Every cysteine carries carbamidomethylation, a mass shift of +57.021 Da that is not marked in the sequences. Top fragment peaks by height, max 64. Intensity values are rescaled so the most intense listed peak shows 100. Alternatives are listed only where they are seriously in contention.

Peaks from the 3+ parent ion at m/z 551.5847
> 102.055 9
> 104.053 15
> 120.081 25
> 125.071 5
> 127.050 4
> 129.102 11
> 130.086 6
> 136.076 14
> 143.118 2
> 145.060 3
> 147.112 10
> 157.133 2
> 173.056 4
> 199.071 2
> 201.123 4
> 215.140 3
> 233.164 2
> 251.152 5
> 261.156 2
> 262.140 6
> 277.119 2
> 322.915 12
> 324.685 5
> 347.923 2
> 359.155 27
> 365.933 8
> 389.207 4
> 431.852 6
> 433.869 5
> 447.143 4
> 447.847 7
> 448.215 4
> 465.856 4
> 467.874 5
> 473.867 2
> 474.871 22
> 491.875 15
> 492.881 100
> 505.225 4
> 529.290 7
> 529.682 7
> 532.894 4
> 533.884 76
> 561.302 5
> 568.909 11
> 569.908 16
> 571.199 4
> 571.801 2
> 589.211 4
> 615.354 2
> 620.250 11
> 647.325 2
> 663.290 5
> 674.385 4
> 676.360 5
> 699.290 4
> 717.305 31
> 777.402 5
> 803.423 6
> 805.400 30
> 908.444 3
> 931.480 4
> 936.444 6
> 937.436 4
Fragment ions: [(147.112, "y1"), (262.140, "y2"), (505.225, "y4"), (620.250, "y5"), (717.305, "y6"), (359.155, "y6^2"), (529.290, "b4"), (676.360, "b5"), (805.400, "b6"), (936.444, "b7"), (129.102, "y1-H2O"), (130.086, "y1-NH3"), (699.290, "y6-H2O"), (777.402, "a6"), (908.444, "a7"), (571.199, "int. PN(deam)END"), (102.055, "E immonium"), (104.053, "M immonium"), (120.081, "F immonium")]
Matches:
1. LRCVFEMPN(deam)ENDK, probability 0.95
2. LRCVFEMPNEN(deam)DK, probability 0.05
Modified residues: deamidation on N9
Calculated monoisotopic mass: 1651.7334 Da
Mass error: -0.7 ppm
Matched intensity: 35%
Backbone bonds with an ion: 8 of 12
Source protein: Vesicle-associated membrane protein-associated protein A (VAPA, Q9P0L0)
Location: 126-138
Species: Homo sapiens

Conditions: The sample was prepared from Homo sapiens. Sample details: material: colorectal tissue, microdissected cells (FFPE); clinical group: normal mucosa. Digestion protease: trypsin. Which fragmentation method? HCD.